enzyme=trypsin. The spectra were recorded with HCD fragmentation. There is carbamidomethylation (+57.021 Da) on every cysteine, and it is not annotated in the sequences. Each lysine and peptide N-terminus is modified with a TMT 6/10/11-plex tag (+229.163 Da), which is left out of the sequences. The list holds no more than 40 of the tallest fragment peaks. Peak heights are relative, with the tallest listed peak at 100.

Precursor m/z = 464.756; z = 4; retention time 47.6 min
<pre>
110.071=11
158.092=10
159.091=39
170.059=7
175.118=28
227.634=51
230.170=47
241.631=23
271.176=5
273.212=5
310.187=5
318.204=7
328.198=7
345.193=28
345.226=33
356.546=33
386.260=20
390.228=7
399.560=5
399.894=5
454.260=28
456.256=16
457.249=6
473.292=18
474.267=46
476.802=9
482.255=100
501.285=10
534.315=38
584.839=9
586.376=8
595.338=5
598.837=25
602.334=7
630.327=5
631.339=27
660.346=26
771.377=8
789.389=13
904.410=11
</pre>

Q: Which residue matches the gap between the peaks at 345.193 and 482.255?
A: The distance between the peaks is 137.062, which fits the residue mass of histidine (H), 137.059.

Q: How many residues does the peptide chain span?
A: Length: 11 residues.

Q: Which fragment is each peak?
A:
y1 +R 175.118
y3 +GL 345.226
y4 +E 474.267
y5 +W 660.346
y6 +E 789.389
y7 +D 904.410
y8 2+ +K 631.339
b1 +D 345.193
b2 +H 482.255
b2 2+ 241.631
b3 +I 595.338
b4 2+ +K 476.802
b4 3+ 318.204
b5 2+ +D 534.315
b5 3+ 356.546
b6 2+ +E 598.837
b6 3+ 399.560
y1-NH3 158.092
y2-NH3 271.176
y3-NH3 328.198
y4-H2O 456.256
y6-H2O 771.377
a2 454.260
int. KD 473.292
int. IKD 586.376
int. KDE 602.334
Imm-H 110.071
Imm-W 159.091
cleaved tag 230.170
b6 3+ isotope 399.894

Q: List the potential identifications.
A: DHIKDEWEGLR (99%)

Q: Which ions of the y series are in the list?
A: y1, y3, y4, y5, y6, y7 and y8.

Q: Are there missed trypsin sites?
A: The count is 1, after K4.

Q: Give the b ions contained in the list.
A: b1, b2, b3, b4, b5 and b6.